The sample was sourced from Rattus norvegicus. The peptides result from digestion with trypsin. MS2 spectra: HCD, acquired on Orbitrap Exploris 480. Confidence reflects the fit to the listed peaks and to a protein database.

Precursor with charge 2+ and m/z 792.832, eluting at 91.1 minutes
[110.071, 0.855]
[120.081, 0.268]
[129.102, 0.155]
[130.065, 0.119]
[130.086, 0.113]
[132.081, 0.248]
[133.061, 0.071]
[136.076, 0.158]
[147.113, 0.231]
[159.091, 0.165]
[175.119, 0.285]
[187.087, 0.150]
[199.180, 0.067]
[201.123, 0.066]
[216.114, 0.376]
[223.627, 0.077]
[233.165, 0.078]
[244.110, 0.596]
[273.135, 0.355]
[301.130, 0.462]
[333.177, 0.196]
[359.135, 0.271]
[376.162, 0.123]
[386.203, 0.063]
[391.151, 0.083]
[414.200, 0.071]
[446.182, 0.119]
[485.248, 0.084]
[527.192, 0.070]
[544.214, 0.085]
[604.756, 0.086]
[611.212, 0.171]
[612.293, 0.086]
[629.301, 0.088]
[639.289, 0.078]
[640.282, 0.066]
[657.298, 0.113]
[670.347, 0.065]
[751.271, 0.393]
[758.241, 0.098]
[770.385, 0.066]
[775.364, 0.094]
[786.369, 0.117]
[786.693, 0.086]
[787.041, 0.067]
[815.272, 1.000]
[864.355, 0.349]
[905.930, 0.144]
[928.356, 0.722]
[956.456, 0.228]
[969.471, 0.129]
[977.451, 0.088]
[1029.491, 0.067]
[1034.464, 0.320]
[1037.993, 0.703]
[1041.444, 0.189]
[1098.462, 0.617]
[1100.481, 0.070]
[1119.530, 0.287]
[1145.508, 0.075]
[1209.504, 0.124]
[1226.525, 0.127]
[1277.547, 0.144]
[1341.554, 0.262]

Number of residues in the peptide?
Its length is 14 residues.

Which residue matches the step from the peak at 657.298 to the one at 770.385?
A gap of 113.087 fits leucine or isoleucine (L/I), residue mass 113.084.

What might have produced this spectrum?
GWDQGLLGM(+15.99)C(+45.99)EGEK (firm)

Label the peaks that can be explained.
  147.113 y1+
  333.177 y3+
  611.212 y5+
  815.272 y7+
  928.356 y8+
  1041.444 y9+
  1098.462 y10+
  1226.525 y11+
  1341.554 y12+
  244.110 b2+
  359.135 b3+
  544.214 b5+
  657.298 b6+
  770.385 b7+
  129.102 y1-H2O+
  130.086 y1-NH3+
  751.271 y7-CH4SO+
  864.355 y8-CH4SO+
  1034.464 y10-CH4SO+
  1209.504 y11-NH3+
  604.756 y11-H2O++
  1277.547 y12-CH4SO+
  527.192 b5-NH3+
  639.289 b6-H2O+
  216.114 a2+
  629.301 a6+
  414.200 int. DQGL
  159.091 immonium W

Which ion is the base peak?
m/z: 815.272 | Ion: y7+ | Description: the last 7 residues (GMCEGEK), charge 1+

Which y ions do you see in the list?
y1, y3, y5, y7, y8, y9, y10, y11 and y12.

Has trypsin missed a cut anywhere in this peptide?
No site was missed.

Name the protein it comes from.
peptidylprolyl isomerase (Fkbp2, D3ZZR9), residues 148 to 161 (not unique: other genes encoding it, 2).